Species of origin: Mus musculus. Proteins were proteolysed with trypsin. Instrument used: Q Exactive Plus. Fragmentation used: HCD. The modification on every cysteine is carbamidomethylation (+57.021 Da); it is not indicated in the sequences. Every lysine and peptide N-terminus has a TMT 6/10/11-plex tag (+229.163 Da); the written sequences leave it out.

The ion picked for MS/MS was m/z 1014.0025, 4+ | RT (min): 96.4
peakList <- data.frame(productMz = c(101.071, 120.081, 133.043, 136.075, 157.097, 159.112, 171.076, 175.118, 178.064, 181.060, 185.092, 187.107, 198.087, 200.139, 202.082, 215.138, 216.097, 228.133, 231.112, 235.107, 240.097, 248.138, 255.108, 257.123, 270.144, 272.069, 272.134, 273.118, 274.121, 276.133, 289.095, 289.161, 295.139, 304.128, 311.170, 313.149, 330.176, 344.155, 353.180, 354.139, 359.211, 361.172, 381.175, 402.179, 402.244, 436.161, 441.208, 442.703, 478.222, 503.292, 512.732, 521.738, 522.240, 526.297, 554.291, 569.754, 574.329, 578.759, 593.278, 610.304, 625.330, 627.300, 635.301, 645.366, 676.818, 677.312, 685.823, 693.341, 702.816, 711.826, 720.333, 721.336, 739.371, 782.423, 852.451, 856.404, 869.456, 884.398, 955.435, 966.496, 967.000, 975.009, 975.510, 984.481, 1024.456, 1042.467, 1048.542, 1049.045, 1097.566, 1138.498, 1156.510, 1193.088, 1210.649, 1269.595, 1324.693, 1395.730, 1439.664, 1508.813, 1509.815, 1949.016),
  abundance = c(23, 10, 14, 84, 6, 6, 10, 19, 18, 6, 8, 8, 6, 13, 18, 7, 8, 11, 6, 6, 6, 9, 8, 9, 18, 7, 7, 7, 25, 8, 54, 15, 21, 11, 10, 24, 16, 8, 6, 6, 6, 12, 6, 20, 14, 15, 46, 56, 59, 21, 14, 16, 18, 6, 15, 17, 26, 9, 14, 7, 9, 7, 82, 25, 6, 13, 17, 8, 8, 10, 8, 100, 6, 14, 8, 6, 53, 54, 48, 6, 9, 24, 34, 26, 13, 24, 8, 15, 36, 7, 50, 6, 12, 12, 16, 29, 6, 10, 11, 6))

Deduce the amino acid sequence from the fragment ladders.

Converting the precursor at m/z 1014.0025 (4+) to neutral mass gives 4051.981 Da.

From a start of water plus a proton (19.018), the y ions read from the C-terminal end:
y1 175.118: +156.100 = R
y2 289.161: +114.043 = N
y3 402.244: +113.083 = L/I
y4 503.292: +101.048 = T
y5 574.329: +71.037 = A
y6 645.366: +71.037 = A
y7 782.423: +137.057 = H
y8 869.456: +87.033 = S
y9 984.481: +115.025 = D
y10 1097.566: +113.085 = L/I
y11 1210.649: +113.083 = L/I
y12 1324.693: +114.044 = N
y13 1395.730: +71.037 = A
y14 1508.813: +113.083 = L/I
y? 1949.016: +440.203 = an open gap
Spacing between the final y ion and MH+: 2103.97 = an open gap

For the b series, read from the N-terminus and start from a proton (1.007):
b1 359.211: +358.204 = E with the terminal +229.16
b2 522.240: +163.029 = M(+31.99)
b3 593.278: +71.038 = A
b4 721.336: +128.058 = Q
b5 884.398: +163.062 = Y
b6 955.435: +71.037 = A
b7 1042.467: +87.032 = S
b8 1156.510: +114.043 = N
b9 1269.595: +113.085 = L/I

b 1269.595 plus y 1949.016 differs from the neutral mass plus two protons by 835.38 = an open gap

Reading, N- to C-terminus: EM(+31.99)AQYASNL(835.38 Da)(440.203 Da)LANLLDSHAATLNR (unresolved stretches are given as masses). L is written for L/I.

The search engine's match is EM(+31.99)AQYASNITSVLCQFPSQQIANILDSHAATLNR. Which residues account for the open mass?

835.38 = TSVLC(+57.02)QF (calculated 835.390)
440.203 = PSQQ (calculated 440.202)
The peptide's calculated mass is 4051.993 Da.

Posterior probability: 0.90
Peaks accounted for:
- y1+ +R, 175.118
- y2+ +N, 289.161
- y3+ +L, 402.244
- y4+ +T, 503.292
- y5+ +A, 574.329
- y6+ +A, 645.366
- y7+ +H, 782.423
- y8+ +S, 869.456
- y9+ +D, 984.481
- y10+ +L, 1097.566
- y11+ +I, 1210.649
- y12+ +N, 1324.693
- y13+ +A, 1395.730
- y14+ +I, 1508.813
- y18+, 1949.016
- y18++, 975.009
- y19++ +F, 1048.542
- y26+++, 966.496
- b1+ +E, 359.211
- b2+ +M(+31.99), 522.240
- b3+ +A, 593.278
- b4+ +Q, 721.336
- b5+ +Y, 884.398
- b6+ +A, 955.435
- b7+ +S, 1042.467
- b8+ +N, 1156.510
- b9+ +I, 1269.595
- y2-NH3+, 272.134
- b7-H2O+, 1024.456
- b8-H2O+, 1138.498
- b11-H2O+, 1439.664
- a4+, 693.341
- a5+, 856.404
- PS-CO internal, 157.097
- SV-CO internal, 159.112
- PS internal, 185.092
- SV internal, 187.107
- SQ-H2O internal, 198.087
- NI-CO internal, 200.139
- SN internal, 202.082
- IT internal, 215.138
- SQ internal, 216.097
- NI internal, 228.133
- YA internal, 235.107
- QF-CO internal, 248.138
- ASN-H2O internal, 255.108
- QQ internal, 257.123
- ASN internal, 273.118
- LC internal, 274.121
- QF internal, 276.133
- CQ internal, 289.095
- PSQ-H2O internal, 295.139
- PSQ internal, 313.149
- SQQ internal, 344.155
- LCQ internal, 402.179
- CQF internal, 436.161
- PSQQ internal, 441.208
- PSQQI internal, 554.291
- PSQQIA internal, 625.330
- imm. Q, 101.071
- imm. F, 120.081
- imm. C(cam), 133.043
- imm. Y, 136.075
- y18++ iso1, 975.510
- y19++ iso1, 1049.045
- y14+ iso1, 1509.815